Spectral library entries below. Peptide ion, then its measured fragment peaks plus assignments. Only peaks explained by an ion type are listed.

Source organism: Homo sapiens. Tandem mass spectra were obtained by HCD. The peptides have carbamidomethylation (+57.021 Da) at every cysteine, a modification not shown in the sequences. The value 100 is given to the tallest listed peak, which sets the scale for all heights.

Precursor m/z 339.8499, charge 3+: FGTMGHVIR
1. 104.053	11 "immonium M"
2. 110.072	9 "immonium H"
3. 120.081	100 "immonium F"
4. 131.082	4 "int(GT-CO)"
5. 158.092	2 "y1-NH3"
6. 159.077	3 "int(GT)"
7. 167.093	1 "int(GH-CO)"
8. 175.119	18 "y1"
9. 177.102	2 "a2"
10. 195.088	5 "int(GH)"
11. 205.099	4 "b2"
12. 262.669	7 "y4^2"
13. 288.204	10 "y2"
14. 291.180	8 "y5^2"
15. 294.156	3 "int(GHV)"
16. 356.700	6 "y6^2"
17. 387.272	12 "y3"
18. 407.226	4 "y7^2"
19. 426.731	8 "y8-H2O^2"
20. 427.227	5 "y8-NH3^2"
21. 435.735	4 "y8^2"
22. 436.237	4 "y8^2 M+1"
23. 524.331	7 "y4"
24. 581.354	19 "y5"
25. 712.393	7 "y6"
Confidence: confident

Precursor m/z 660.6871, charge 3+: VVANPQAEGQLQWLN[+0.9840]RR
1. 158.092	2 "y1-NH3"
2. 166.114	5 "y2^2"
3. 171.113	2 "int(VA)"
4. 171.149	58 "a2"
5. 175.119	10 "y1"
6. 186.087	7 "int(AN)"
7. 199.144	45 "b2"
8. 226.118	8 "int(PQ)"
9. 270.181	13 "b3"
10. 285.156	4 "int(VAN)"
11. 297.155	2 "int(PQA)"
12. 313.209	3 "y2-H2O"
13. 331.220	28 "y2"
14. 384.224	7 "b4"
15. 426.199	2 "int(PQAE)"
16. 428.237	8 "y3-H2O"
17. 446.248	7 "y3"
18. 571.296	3 "int(WLN[+0.9840]R)"
19. 586.321	10 "y9^2"
20. 611.280	3 "int(PQAEGQ)"
21. 650.842	6 "y10^2"
22. 686.361	17 "y11^2"
23. 741.381	2 "y12-H2O^2"
24. 741.878	4 "y12-NH3^2"
25. 750.390	9 "y12^2"
26. 789.910	6 "y13-H2O^2"
27. 790.408	10 "y13-NH3^2"
28. 798.917	100 "y13^2"
29. 846.933	3 "y14-H2O^2"
30. 847.430	4 "y14-NH3^2"
31. 855.939	25 "y14^2"
32. 882.451	3 "y15-H2O^2"
33. 882.947	4 "y15-NH3^2"
34. 891.457	96 "y15^2"
35. 940.992	8 "y16^2"
Confidence: confident

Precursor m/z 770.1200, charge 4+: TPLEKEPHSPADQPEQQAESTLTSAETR
1. 199.108	9 "b2"
2. 227.101	9 "int(EP)"
3. 276.166	17 "y2"
4. 441.235	12 "b4"
5. 476.246	13 "y4"
6. 563.280	38 "y5"
7. 638.304	21 "b17^3"
8. 651.822	17 "b12^2"
9. 661.989	17 "b18^3"
10. 664.325	100 "y6"
11. 698.371	15 "b6"
12. 715.848	92 "b13^2"
13. 828.898	17 "b15^2"
14. 829.400	20 "b15^2 M+1"
15. 878.454	15 "y8"
16. 892.924	21 "b16^2"
17. 948.462	11 "y9-NH3"
18. 965.490	43 "y9"
19. 1094.531	42 "y10"
20. 1302.635	14 "b12"
Confidence: confident

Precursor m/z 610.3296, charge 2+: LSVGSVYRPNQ
1. 136.077	9 "immonium Y"
2. 159.115	14 "int(SV-CO)"
3. 173.131	14 "a2"
4. 183.114	4 "b2-H2O"
5. 187.110	8 "int(SV)"
6. 201.126	23 "b2"
7. 212.105	3 "int(PN)"
8. 226.121	8 "int(SVG-H2O)"
9. 243.112	7 "y2-H2O"
10. 244.095	3 "y2-NH3"
11. 244.132	8 "int(SVG)"
12. 282.185	12 "b3-H2O"
13. 341.149	3 "y3-NH3"
14. 358.177	12 "y3"
15. 514.277	14 "y4"
16. 677.344	57 "y5"
17. 776.412	22 "y6"
18. 862.483	9 "b8"
19. 863.449	26 "y7"
20. 902.460	3 "y8-H2O"
21. 903.449	8 "y8-NH3"
22. 920.469	100 "y8"
23. 1019.536	28 "y9"
24. 1106.573	15 "y10"
Confidence: confident

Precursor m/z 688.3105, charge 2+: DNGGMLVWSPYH
1. 110.072	10 "immonium H"
2. 136.076	5 "immonium Y"
3. 156.077	72 "y1"
4. 230.078	28 "b2"
5. 319.142	11 "y2"
6. 326.112	9 "b4-H2O"
7. 327.094	15 "b4-NH3"
8. 344.121	9 "b4"
9. 416.193	100 "y3"
10. 458.135	28 "b5-NH3"
11. 503.224	58 "y4"
12. 571.222	26 "b6-NH3"
13. 671.300	13 "y5-H2O"
14. 788.371	65 "y6"
15. 901.460	43 "y7"
Confidence: confident